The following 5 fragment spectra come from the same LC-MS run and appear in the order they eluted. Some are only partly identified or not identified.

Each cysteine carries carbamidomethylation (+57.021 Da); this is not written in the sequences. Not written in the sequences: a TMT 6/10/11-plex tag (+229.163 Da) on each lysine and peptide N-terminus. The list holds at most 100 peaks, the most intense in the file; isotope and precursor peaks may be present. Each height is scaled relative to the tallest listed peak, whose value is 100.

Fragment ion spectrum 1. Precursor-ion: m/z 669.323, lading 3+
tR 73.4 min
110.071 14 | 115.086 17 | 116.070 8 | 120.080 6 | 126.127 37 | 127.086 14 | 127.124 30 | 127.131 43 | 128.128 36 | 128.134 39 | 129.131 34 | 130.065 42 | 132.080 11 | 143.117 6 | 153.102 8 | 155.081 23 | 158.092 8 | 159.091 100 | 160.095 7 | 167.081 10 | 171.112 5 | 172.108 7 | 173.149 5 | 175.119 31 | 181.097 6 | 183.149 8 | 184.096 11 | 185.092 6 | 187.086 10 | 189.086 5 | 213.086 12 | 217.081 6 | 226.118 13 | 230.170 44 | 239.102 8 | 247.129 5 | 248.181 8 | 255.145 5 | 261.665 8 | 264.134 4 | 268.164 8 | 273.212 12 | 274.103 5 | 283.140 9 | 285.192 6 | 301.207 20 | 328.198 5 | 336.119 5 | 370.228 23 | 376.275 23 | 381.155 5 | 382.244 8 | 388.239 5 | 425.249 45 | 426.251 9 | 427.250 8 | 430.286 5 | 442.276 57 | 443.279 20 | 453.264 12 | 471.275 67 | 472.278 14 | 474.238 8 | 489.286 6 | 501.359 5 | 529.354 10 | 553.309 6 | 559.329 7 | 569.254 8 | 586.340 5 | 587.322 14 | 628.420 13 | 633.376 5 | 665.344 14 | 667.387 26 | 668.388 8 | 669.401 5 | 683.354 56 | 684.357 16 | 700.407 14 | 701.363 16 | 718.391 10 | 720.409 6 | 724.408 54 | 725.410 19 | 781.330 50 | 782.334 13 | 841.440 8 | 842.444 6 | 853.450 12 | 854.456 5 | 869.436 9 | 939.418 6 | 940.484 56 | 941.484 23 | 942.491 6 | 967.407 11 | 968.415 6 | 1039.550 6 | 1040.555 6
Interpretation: AST[Phospho]PDWVSEGPQPGLR
Reliability: 0.90
Other candidates: AS[Phospho]TPDWVSEGPQPGLR (confidence 0.05)
PTMs: phosphorylation on T3; Calculated mass: 2004.9509 Da; Bonds covered: 11 of 15; Measured neutral mass: 2004.947 Da
Explained peaks, taking the likeliest candidate: 126.127 -> reporter ion, 127.086 -> int(GP-CO), 127.124 -> reporter ion, 127.131 -> reporter ion, 128.128 -> reporter ion, 128.134 -> reporter ion, 129.131 -> reporter ion, 143.117 -> int(GL-CO), 155.081 -> int(GP), 158.092 -> y1-NH3, 159.091 -> immonium W, 160.095 -> immonium W iso1, 171.112 -> int(GL), 175.119 -> y1, 185.092 -> int(PD-CO), 189.086 -> int(SE-CO), 213.086 -> int(PD), 217.081 -> int(SE), 226.118 -> int(PQ), 230.170 -> intact tag, 268.164 -> int(PGL), 273.212 -> a1, 274.103 -> int(SEG), 283.140 -> int(GPQ), 301.207 -> b1, 328.198 -> y3-NH3, 370.228 -> b2-H2O, 388.239 -> b2, 425.249 -> y4-NH3, 426.251 -> y4-NH3 iso1, 442.276 -> y4, 443.279 -> y4 iso1, 471.275 -> b3-H3PO4, 472.278 -> b3-H3PO4 iso1, 553.309 -> y5-NH3, 569.254 -> b3, 667.387 -> y6, 668.388 -> y6 iso1, 683.354 -> b5-H3PO4, 684.357 -> b5-H3PO4 iso1, 724.408 -> y7, 725.410 -> y7 iso1, 781.330 -> b5, 782.334 -> b5 iso1, 853.450 -> y8, 854.456 -> y8 iso1, 869.436 -> b6-H3PO4, 939.418 -> a6, 940.484 -> y9, 941.484 -> y9 iso1, 942.491 -> y9 iso2, 967.407 -> b6, 968.415 -> b6 iso1, 1039.550 -> y10, 1040.555 -> y10 iso1

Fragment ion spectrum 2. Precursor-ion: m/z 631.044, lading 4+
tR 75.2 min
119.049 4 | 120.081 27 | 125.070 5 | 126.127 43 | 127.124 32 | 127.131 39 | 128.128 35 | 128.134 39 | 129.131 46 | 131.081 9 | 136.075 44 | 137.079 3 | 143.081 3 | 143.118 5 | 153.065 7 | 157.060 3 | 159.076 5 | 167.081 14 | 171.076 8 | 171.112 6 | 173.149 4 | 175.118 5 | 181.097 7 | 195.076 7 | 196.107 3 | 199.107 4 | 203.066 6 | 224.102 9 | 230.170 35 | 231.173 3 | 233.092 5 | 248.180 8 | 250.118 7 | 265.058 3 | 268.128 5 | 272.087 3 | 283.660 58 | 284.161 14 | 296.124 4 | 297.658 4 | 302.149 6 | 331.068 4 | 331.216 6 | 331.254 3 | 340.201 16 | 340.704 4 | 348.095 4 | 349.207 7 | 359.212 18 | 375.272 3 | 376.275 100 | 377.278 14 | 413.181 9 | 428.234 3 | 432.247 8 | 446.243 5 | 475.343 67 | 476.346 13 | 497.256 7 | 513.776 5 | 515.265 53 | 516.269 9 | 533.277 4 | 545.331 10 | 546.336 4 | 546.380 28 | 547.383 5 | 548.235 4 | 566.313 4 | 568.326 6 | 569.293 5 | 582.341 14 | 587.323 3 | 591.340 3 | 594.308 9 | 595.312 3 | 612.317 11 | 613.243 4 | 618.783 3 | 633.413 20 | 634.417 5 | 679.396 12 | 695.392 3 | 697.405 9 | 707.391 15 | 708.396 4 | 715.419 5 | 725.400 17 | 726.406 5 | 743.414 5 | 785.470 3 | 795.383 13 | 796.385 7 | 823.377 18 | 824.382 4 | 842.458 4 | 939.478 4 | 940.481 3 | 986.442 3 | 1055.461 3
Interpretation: ESS[Phospho]PLYS[Phospho]PTFSDSTSAVK
Reliability: 0.85
Other candidates: ESSPLY[Phospho]S[Phospho]PTFSDSTSAVK (confidence 0.05)
PTMs: phosphorylation on S3 and phosphorylation on S7; Calculated mass: 2520.1480 Da; Bonds covered: 9 of 17; Measured neutral mass: 2520.147 Da
Explained peaks, taking the likeliest candidate: 120.081 -> immonium F, 126.127 -> reporter ion, 127.124 -> reporter ion, 127.131 -> reporter ion, 128.128 -> reporter ion, 128.134 -> reporter ion, 129.131 -> reporter ion, 131.081 -> int(SA-CO), 136.075 -> immonium Y, 137.079 -> immonium Y iso1, 143.118 -> int(AV-CO), 159.076 -> int(SA), 171.112 -> int(AV), 181.097 -> int(PT-H2O), 199.107 -> int(PT), 203.066 -> int(SD), 230.170 -> intact tag, 231.173 -> intact tag iso1, 265.058 -> int(S[Phospho]P), 331.068 -> int(YS[Phospho]), 331.216 -> a1, 359.212 -> b1, 376.275 -> y1, 377.278 -> y1 iso1, 428.234 -> b2-H2O, 446.243 -> b2, 475.343 -> y2, 476.346 -> y2 iso1, 515.265 -> b3-H3PO4, 516.269 -> b3-H3PO4 iso1, 546.380 -> y3, 547.383 -> y3 iso1, 548.235 -> int(PTFSD), 612.317 -> b4-H3PO4, 613.243 -> b3, 633.413 -> y4, 634.417 -> y4 iso1, 725.400 -> b5-H3PO4, 726.406 -> b5-H3PO4 iso1, 795.383 -> a5, 796.385 -> a5 iso1, 823.377 -> b5, 824.382 -> b5 iso1, 986.442 -> b6, 1055.461 -> b7-H3PO4

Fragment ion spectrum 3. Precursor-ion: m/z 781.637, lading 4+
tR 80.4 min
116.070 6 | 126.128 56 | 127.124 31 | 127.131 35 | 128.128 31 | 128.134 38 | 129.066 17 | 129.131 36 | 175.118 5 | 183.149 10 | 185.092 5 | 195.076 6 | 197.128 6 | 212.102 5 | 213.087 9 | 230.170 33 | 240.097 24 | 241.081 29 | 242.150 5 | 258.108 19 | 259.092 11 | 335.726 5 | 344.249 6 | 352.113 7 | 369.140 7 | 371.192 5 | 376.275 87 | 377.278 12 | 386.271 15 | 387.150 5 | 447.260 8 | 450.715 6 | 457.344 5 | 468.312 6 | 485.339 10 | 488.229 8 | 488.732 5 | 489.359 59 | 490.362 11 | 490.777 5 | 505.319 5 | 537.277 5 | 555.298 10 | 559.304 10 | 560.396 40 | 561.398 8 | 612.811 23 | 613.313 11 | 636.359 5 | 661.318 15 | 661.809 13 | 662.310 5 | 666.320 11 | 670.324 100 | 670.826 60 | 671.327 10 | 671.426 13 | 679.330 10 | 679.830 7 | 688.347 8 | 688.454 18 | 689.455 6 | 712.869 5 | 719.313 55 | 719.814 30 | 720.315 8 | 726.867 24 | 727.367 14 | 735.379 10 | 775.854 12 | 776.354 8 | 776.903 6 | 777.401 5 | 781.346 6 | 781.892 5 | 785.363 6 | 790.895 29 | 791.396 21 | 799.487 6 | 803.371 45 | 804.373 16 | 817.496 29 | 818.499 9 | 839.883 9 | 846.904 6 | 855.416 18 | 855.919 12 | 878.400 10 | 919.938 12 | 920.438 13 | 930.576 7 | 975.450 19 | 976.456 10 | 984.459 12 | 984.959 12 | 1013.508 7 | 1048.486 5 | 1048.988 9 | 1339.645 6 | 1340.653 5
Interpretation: RVPGQGS[Phospho]SEDDLQEEEQIEQAIK
Reliability: 0.95
Other candidates: RVPGQGSS[Phospho]EDDLQEEEQIEQAIK (confidence 0.05)
PTMs: phosphorylation on S7; Calculated mass: 3122.5175 Da; Bonds covered: 11 of 22; Measured neutral mass: 3122.519 Da
Explained peaks, taking the likeliest candidate: 126.128 -> reporter ion, 127.124 -> reporter ion, 127.131 -> reporter ion, 128.128 -> reporter ion, 128.134 -> reporter ion, 129.131 -> reporter ion, 197.128 -> int(VP), 230.170 -> intact tag, 240.097 -> int(QE-H2O), 241.081 -> int(EE-H2O), 242.150 -> int(LQ), 258.108 -> int(QE), 259.092 -> int(EE), 369.140 -> int(QEE-H2O), 371.192 -> int(LQE), 376.275 -> y1, 377.278 -> y1 iso1, 386.271 -> b1, 387.150 -> int(QEE), 447.260 -> b7-H3PO4^2, 457.344 -> a2, 468.312 -> b2-NH3, 485.339 -> b2, 489.359 -> y2, 490.362 -> y2 iso1, 490.777 -> b8-H3PO4^2, 555.298 -> b9-H3PO4^2, 560.396 -> y3, 561.398 -> y3 iso1, 612.811 -> b10-H3PO4^2, 613.313 -> b10-H3PO4^2 iso1, 670.324 -> b11-H3PO4^2, 670.826 -> b11-H3PO4^2 iso1, 671.327 -> b11-H3PO4^2 iso2, 671.426 -> y4-NH3, 688.454 -> y4, 689.455 -> y4 iso1, 719.313 -> b11^2, 719.814 -> b11^2 iso1, 720.315 -> b11^2 iso2, 726.867 -> b12-H3PO4^2, 727.367 -> b12-H3PO4^2 iso1, 775.854 -> b12^2, 776.354 -> b12^2 iso1, 790.895 -> b13-H3PO4^2, 791.396 -> b13-H3PO4^2 iso1, 799.487 -> y5-H2O, 817.496 -> y5, 818.499 -> y5 iso1, 839.883 -> b13^2, 855.416 -> b14-H3PO4^2, 855.919 -> b14-H3PO4^2 iso1, 919.938 -> b15-H3PO4^2, 920.438 -> b15-H3PO4^2 iso1, 930.576 -> y6, 984.459 -> b16-H3PO4^2, 984.959 -> b16-H3PO4^2 iso1, 1048.486 -> b17-H3PO4^2, 1048.988 -> b17-H3PO4^2 iso1, 1339.645 -> b11-H3PO4, 1340.653 -> b11-H3PO4 iso1

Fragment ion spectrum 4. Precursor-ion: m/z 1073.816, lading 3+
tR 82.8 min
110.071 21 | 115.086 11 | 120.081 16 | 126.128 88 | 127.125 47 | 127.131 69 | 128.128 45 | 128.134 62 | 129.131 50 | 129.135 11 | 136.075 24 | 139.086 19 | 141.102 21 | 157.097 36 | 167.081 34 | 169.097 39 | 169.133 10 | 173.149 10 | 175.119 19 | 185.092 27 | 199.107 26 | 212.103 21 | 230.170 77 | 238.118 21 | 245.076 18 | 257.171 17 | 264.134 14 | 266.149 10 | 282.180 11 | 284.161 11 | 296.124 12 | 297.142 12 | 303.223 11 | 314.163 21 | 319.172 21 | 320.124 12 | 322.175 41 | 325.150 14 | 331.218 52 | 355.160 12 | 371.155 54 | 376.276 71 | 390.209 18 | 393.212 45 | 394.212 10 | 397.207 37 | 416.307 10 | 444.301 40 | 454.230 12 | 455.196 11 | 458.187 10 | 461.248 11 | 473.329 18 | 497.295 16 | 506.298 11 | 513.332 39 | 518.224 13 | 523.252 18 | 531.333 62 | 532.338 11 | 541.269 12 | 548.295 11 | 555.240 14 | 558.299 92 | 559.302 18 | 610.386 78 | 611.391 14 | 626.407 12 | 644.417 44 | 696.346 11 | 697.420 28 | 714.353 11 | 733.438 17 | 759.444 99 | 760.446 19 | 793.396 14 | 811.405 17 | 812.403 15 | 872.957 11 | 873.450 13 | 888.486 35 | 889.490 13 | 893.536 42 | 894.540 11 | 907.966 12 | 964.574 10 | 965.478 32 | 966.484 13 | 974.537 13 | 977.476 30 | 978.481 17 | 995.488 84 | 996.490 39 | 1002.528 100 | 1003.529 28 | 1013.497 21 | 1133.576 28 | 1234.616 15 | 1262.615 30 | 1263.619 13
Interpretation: TISIDENMEPSPTGDFYPSPSS[Phospho]PAAGSR
Reliability: 0.80
Other candidates: TISIDENMEPSPTGDFYPSPS[Phospho]SPAAGSR (confidence 0.15)
Measured neutral mass: 3218.426 Da
Explained peaks, taking the likeliest candidate: 120.081 -> immonium F, 126.128 -> reporter ion, 127.125 -> reporter ion, 127.131 -> reporter ion, 128.128 -> reporter ion, 128.134 -> reporter ion, 129.131 -> reporter ion, 129.135 -> reporter ion, 136.075 -> immonium Y, 175.119 -> y1, 230.170 -> intact tag, 303.223 -> a1, 314.163 -> y7-H3PO4^2, 319.172 -> y3, 320.124 -> int(GDF), 331.218 -> b1, 371.155 -> int(PTGD), 390.209 -> y4, 416.307 -> a2, 444.301 -> b2, 455.196 -> y9^2, 461.248 -> y5, 518.224 -> int(PTGDF), 531.333 -> b3, 532.338 -> b3 iso1, 541.269 -> y6-NH3, 555.240 -> int(PSPTGD), 558.299 -> y6, 559.302 -> y6 iso1, 626.407 -> b4-H2O, 644.417 -> b4, 714.353 -> y8-H3PO4, 759.444 -> b5, 760.446 -> b5 iso1, 811.405 -> y9-H3PO4, 812.403 -> y9-H3PO4 iso1, 888.486 -> b6, 889.490 -> b6 iso1, 974.537 -> a7, 995.488 -> y11-H3PO4, 996.490 -> y11-H3PO4 iso1, 1002.528 -> b7, 1003.529 -> b7 iso1, 1133.576 -> b8, 1234.616 -> a9, 1262.615 -> b9, 1263.619 -> b9 iso1

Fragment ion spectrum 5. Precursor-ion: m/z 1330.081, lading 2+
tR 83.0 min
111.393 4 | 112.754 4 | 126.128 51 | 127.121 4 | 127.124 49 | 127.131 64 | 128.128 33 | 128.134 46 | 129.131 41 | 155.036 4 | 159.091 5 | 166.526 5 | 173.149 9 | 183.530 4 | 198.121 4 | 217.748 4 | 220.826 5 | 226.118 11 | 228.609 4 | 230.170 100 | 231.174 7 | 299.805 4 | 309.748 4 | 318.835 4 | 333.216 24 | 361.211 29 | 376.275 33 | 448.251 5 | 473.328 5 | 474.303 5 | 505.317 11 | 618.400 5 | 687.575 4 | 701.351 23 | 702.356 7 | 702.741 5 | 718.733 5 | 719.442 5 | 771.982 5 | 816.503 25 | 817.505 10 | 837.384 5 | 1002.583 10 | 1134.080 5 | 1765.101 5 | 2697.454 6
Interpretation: MPQDGS[Phospho]DDEDEEWPTLEK
Reliability: 0.90
Other candidates: -
PTMs: phosphorylation on S6; Calculated mass: 2658.1450 Da; Bonds covered: 8 of 17; Measured neutral mass: 2658.147 Da
Explained peaks: 126.128 -> reporter ion, 127.121 -> reporter ion, 127.124 -> reporter ion, 127.131 -> reporter ion, 128.128 -> reporter ion, 128.134 -> reporter ion, 129.131 -> reporter ion, 159.091 -> immonium W, 198.121 -> int(PQ-CO), 226.118 -> int(PQ), 230.170 -> intact tag, 231.174 -> intact tag iso1, 333.216 -> a1, 361.211 -> b1, 376.275 -> y1, 505.317 -> y2, 618.400 -> y3, 701.351 -> b4, 702.356 -> b4 iso1, 719.442 -> y4, 816.503 -> y5, 817.505 -> y5 iso1, 1002.583 -> y6

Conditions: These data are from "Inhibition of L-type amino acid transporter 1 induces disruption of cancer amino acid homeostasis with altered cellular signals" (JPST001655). This sample is of Homo sapiens origin. Sample conditions: material: biliary tract cancer cells; strain: KKU-100; time: 15 min; extract: Fe(III)-IMAC phosphopeptide enrichment. The digest was prepared with trypsin. Source instrument: Q Exactive.